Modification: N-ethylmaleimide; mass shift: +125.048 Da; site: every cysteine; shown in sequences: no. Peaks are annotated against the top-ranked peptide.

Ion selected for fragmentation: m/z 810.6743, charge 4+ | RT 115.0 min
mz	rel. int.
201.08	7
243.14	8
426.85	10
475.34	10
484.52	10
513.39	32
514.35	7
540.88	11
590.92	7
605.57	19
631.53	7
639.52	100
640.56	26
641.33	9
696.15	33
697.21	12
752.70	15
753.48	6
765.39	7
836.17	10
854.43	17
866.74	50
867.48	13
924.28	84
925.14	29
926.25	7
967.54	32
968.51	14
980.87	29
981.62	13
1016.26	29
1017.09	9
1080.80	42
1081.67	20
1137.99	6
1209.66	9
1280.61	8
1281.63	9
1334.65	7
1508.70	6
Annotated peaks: no assignments
Candidate: unknown
Observed mass: 3238.668 Da

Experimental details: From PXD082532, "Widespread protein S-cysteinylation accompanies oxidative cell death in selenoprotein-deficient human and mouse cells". The study covers Homo sapiens and Mus musculus. Cleavage enzyme: trypsin. Mass spectrometer Orbitrap Fusion Lumos, fragmentation HCD. Fragment m/z values are accurate only to about 0.5.